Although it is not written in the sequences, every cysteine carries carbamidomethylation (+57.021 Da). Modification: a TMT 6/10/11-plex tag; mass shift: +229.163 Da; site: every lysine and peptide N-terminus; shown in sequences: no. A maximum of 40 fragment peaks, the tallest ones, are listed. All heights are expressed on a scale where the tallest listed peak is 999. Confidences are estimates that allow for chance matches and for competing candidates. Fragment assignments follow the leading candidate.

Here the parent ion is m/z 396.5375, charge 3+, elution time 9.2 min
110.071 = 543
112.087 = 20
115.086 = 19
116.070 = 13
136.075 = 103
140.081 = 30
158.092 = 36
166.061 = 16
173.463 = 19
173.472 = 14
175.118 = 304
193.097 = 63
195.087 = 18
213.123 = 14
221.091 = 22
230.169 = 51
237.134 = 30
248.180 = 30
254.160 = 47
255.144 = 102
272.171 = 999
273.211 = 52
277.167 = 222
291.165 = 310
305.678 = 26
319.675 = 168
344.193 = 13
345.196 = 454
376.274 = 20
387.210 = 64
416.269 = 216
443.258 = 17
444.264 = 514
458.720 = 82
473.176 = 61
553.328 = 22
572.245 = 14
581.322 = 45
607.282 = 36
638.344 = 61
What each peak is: {"175.118": "y1 +R", "272.171": "y2 +P", "607.282": "y5 +GYD", "345.196": "b1 +D", "444.264": "b2 +V", "581.322": "b3 +H", "291.165": "b3^2", "638.344": "b4 +G", "319.675": "b4^2", "458.720": "b6^2 +YD", "158.092": "y1-NH3", "254.160": "y2-H2O", "255.144": "y2-NH3", "416.269": "a2", "553.328": "a3", "193.097": "internal GY-CO", "195.087": "internal HG", "221.091": "internal GY", "237.134": "internal VH", "473.176": "internal HGYD", "110.071": "imm. H", "112.087": "imm. R-NH3", "136.075": "imm. Y", "230.169": "cleaved tag"}
Best hit: DVHGYDPR
Assignment confidence: 0.99
Modified residues: only the fixed ones
Molecular formula: C49[13C]4H79N14[15N]O16
Intensity explained: 88%
Backbone bonds with an ion: 6 of 7
From protein: General negative regulator of transcription subunit 4 (CTHT_0043390, G0S8U0)
Species: Chaetomium thermophilum
Precursor neutral mass: 1186.591 Da

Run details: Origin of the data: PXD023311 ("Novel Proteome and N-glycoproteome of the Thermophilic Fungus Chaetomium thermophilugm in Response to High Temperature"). The sample was obtained from Thermochaetoides thermophila. Recorded for this sample: strain: CGMCC 3.17990; material: mycelium; medium: CCM medium; time: 3 days growth; temperature: 30, 50 and 55 °C mixed in one TMT set; fraction: 7. The digestion used trypsin. The mass spectrometer used was Q Exactive Plus, with HCD as the fragmentation method.